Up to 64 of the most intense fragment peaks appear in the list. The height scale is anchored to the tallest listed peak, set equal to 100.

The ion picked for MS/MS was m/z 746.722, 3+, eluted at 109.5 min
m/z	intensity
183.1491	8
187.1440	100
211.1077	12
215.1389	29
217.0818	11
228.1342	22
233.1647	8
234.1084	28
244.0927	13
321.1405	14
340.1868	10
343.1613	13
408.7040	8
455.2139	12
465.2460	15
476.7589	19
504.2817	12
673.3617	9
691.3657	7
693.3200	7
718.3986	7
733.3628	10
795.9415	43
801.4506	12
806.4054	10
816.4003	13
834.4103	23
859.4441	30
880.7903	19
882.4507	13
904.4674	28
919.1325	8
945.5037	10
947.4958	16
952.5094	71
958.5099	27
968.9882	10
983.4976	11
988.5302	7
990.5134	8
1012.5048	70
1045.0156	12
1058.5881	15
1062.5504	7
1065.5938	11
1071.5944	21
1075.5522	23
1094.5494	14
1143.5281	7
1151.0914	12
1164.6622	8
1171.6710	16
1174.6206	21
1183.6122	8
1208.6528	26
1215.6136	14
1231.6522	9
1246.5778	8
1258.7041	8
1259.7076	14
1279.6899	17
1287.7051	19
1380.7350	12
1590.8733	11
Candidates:
* TLSEGC[Carbamidomethyl]PLTAHLVWEQLQR 45%
* TLSEGC[Carbamidomethyl]PLTAHLVWEQIQR 45%
Neutral mass: 2237.144 Da
Assignments, taking the likeliest candidate:
187.1440  a2
1012.5048  y17++
795.9415  y13++
859.4441  y6
215.1389  b2
904.4674  y15++
958.5099  y7
1208.6528  y9
1071.5944  y8
1279.6899  y10
1380.7350  y11
1590.8733  y13
968.9882  y16++
673.3617  y5

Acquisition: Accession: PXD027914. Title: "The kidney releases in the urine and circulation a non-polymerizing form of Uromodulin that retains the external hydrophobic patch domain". Digestion enzyme: trypsin. Fragmentation | HCD.